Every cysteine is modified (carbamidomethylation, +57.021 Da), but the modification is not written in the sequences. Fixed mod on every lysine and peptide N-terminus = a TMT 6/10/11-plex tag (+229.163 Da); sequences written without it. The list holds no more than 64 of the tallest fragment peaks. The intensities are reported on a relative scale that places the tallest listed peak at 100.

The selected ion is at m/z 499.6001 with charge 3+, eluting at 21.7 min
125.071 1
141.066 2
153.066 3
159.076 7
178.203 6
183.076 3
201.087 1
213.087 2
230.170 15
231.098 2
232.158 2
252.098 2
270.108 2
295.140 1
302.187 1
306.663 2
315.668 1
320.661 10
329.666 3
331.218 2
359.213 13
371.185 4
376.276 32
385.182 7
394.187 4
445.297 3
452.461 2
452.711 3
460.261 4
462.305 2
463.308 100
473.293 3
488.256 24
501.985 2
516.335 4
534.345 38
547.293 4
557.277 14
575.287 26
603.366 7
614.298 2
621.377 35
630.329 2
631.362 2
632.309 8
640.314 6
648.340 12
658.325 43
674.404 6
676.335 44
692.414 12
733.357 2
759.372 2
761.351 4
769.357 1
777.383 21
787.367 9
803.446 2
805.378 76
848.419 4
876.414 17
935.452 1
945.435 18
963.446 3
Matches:
#1 EESTEASASK 0.99
PTMs: only the fixed ones
Chemical formula: C56[13C]8H107N13[15N]2O25
Calculated mass: 1495.7772 Da
Explained intensity: 87%
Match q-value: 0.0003
Order taken from the database: none
Peak labels:
125.071 1 n/a
141.066 2 int(AS-18)
153.066 3 n/a
159.076 7 int(AS)
178.203 6 n/a
183.076 3 int(EA-18)
201.087 1 int(EA)
213.087 2 int(TE-18)
230.170 15 cleaved tag
231.098 2 int(TE)
232.158 2 y(2)^2
252.098 2 n/a
270.108 2 n/a
295.140 1 n/a
302.187 1 y(4)-18^2
306.663 2 n/a
315.668 1 n/a
320.661 10 n/a
329.666 3 n/a
331.218 2 a(1)
359.213 13 b(1)
371.185 4 n/a
376.276 32 y(1)
385.182 7 n/a
394.187 4 n/a
445.297 3 y(2)-18
452.461 2 n/a
452.711 3 n/a
460.261 4 a(2)
462.305 2 n/a
463.308 100 y(2)
473.293 3 n/a
488.256 24 b(2)
501.985 2 n/a
516.335 4 y(3)-18
534.345 38 y(3)
547.293 4 a(3)
557.277 14 b(3)-18
575.287 26 b(3)
603.366 7 y(4)-18
614.298 2 n/a
621.377 35 y(4)
630.329 2 n/a
631.362 2 n/a
632.309 8 n/a
640.314 6 n/a
648.340 12 a(4)
658.325 43 b(4)-18
674.404 6 y(5)-18
676.335 44 b(4)
692.414 12 y(5)
733.357 2 n/a
759.372 2 n/a
761.351 4 n/a
769.357 1 n/a
777.383 21 a(5)
787.367 9 b(5)-18
803.446 2 y(6)-18
805.378 76 b(5)
848.419 4 a(6)
876.414 17 b(6)
935.452 1 a(7)
945.435 18 b(7)-18
963.446 3 b(7)

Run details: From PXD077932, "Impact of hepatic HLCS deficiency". The sample is from Mus musculus. The sample: run type: fraction series; material: liver; genotype: Hlcs floxed; time: 24 h fasted; tmt mix: eGFP-injected control and iCre-injected Hlcs liver knockout; fraction: 3. Digestion: trypsin. Tandem mass spectra were obtained on Orbitrap Fusion Lumos by means of HCD fragmentation.